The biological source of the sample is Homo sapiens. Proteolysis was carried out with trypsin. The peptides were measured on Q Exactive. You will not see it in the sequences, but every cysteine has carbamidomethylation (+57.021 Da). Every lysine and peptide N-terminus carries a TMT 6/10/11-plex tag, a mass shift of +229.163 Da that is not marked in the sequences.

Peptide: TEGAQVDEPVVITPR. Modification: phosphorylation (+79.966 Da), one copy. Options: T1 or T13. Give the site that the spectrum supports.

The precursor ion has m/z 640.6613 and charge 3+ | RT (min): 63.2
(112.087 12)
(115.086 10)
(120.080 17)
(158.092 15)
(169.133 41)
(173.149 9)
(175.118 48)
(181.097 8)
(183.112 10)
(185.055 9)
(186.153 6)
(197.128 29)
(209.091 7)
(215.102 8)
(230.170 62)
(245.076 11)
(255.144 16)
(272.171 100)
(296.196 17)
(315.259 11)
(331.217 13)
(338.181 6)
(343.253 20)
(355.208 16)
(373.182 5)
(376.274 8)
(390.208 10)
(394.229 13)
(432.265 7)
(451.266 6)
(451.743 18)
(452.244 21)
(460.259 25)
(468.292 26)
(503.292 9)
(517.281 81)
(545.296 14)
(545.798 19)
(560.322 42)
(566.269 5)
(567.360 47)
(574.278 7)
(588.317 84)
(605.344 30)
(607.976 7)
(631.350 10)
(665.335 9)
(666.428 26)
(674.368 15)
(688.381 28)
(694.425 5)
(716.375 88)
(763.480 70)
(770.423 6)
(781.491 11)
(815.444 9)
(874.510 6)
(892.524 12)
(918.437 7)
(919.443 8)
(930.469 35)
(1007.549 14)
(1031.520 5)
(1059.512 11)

Putting the modification on T13 matches b3 at 517.281, b4 at 588.317 and b5 at 716.375; putting it on T1 does not. The modification is on T13: TEGAQVDEPVVIT[+79.9663]PR.

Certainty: secure
Peak identities: 272.17 -> y2, 716.38 -> b5, 588.32 -> b4, 517.28 -> b3, 763.48 -> y7-H3PO4, 230.17 -> whole tag, 175.12 -> y1, 567.36 -> y5-H3PO4, 560.32 -> a4, 169.13 -> int(PV-CO), 930.47 -> b7, 197.13 -> int(PV), 688.38 -> a5, 666.43 -> y6-H3PO4, 468.29 -> y4-H3PO4, 460.26 -> b2, 296.20 -> int(PVV), 355.21 -> y3-H3PO4, 255.14 -> y2-NH3, 158.09 -> y1-NH3, 1007.55 -> y9-H3PO4, 331.22 -> b1, 112.09 -> imm. R-NH3, 892.52 -> y8-H3PO4, 1059.51 -> b8, 245.08 -> int(DE), 815.44 -> b6, 665.34 -> y5, 215.10 -> int(VD), 432.27 -> a2, 1031.52 -> a8, 566.27 -> y4